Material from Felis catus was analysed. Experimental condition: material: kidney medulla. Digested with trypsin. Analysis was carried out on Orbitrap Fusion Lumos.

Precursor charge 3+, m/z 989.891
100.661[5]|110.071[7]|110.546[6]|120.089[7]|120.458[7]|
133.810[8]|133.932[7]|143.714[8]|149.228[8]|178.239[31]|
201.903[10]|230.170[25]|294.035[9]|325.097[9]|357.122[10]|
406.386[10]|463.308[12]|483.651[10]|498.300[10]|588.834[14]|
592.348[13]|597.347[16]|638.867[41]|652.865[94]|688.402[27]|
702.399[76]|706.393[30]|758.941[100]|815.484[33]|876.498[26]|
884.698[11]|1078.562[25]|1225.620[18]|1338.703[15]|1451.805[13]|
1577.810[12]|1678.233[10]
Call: (tmt)-K(tmt)ESTSQGQVLLIFSDGLGGESK(tmt) (confidence 0.99)
PTMs: a TMT 6/10/11-plex tag on the N-terminus, a TMT 6/10/11-plex tag on K1 and a TMT 6/10/11-plex tag on K22
Molecular formula: C122[13C]12H222N29[15N]3O42
Matched intensity: 64%
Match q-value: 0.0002
Protein: VWFA domain-containing protein (COL6A6, A0ABI7ZNB0)
Location: 1292-1313
Organism: Felis catus
Fragment matches: 463.308 is y2, 592.348 is y3, 706.393 is y5, 876.498 is y7, 1078.562 is y9, 1225.620 is y10, 1338.703 is y11, 1451.805 is y12, 588.834 is b7^2+, 652.865 is b8^2+, 702.399 is b9^2+, 758.941 is b10^2+, 815.484 is b11^2+, 230.170 is cleaved tag